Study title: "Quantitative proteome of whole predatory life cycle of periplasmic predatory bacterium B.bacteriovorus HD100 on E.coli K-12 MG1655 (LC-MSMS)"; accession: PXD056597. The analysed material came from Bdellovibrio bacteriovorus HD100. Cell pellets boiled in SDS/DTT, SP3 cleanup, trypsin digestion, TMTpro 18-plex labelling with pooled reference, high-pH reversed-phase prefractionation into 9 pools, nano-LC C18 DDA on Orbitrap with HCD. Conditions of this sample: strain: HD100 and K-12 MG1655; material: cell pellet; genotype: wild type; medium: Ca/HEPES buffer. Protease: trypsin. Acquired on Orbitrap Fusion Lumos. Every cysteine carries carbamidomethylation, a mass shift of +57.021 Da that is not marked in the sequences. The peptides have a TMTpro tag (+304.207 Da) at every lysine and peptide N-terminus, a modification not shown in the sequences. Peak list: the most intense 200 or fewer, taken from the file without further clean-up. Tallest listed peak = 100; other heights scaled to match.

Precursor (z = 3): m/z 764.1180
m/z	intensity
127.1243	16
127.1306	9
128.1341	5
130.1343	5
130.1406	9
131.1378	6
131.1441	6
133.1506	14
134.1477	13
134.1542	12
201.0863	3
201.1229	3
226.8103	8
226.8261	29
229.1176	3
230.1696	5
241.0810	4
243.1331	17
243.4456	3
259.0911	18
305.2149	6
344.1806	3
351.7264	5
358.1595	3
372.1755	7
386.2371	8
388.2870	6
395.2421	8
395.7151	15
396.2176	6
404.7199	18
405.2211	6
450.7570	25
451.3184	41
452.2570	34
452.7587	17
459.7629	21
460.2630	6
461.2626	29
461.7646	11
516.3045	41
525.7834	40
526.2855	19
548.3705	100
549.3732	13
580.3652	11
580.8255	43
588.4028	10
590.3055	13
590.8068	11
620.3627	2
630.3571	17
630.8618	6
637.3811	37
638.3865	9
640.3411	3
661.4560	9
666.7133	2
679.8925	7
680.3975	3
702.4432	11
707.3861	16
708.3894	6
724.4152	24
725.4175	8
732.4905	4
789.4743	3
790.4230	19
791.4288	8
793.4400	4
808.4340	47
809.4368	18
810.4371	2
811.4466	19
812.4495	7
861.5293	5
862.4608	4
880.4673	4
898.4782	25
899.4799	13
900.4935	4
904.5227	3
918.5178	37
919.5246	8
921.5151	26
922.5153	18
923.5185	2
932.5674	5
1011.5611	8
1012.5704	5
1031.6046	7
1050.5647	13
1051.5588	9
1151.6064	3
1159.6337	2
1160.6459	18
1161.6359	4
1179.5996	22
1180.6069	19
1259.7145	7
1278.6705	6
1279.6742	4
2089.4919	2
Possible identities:
1. LAVNSELEVVAEAIPK 80%
2. LAVNSELEVVAEALPK 15%
The I/L forms fit the peaks equally well.
Precursor neutral mass: 2289.332 Da
Identified fragments for the first candidate: y2 = 548.3705; y1 = 451.3184; b6 = 918.5178; b8 = 1160.6459; reporter = 127.1243; reporter = 133.1506; reporter = 134.1477; y2 isotope = 549.3732; reporter = 134.1542; b4 = 702.4432; b3 = 588.4028; reporter = 130.1406; y3 = 661.4560; reporter = 127.1306; b6 isotope = 919.5246; b7 = 1031.6046; internal ELE = 372.1755; b9 = 1259.7145; reporter = 131.1441; reporter = 131.1378; whole tag = 305.2149; reporter = 128.1341; reporter = 130.1343; y5 = 861.5293; y6 = 932.5674; y4 = 732.4905; b5 = 789.4743
Probable co-eluting peptide: SLSDTLEEVLSSSGEK (3+), giving y3 = 637.3811; b4 = 707.3861; y4 = 724.4152; b5 = 808.4340; y5 = 811.4466; y6 = 898.4782; b6 = 921.5151; y7 = 1011.5611; b7 = 1050.5647; b8 = 1179.5996; b9 = 1278.6705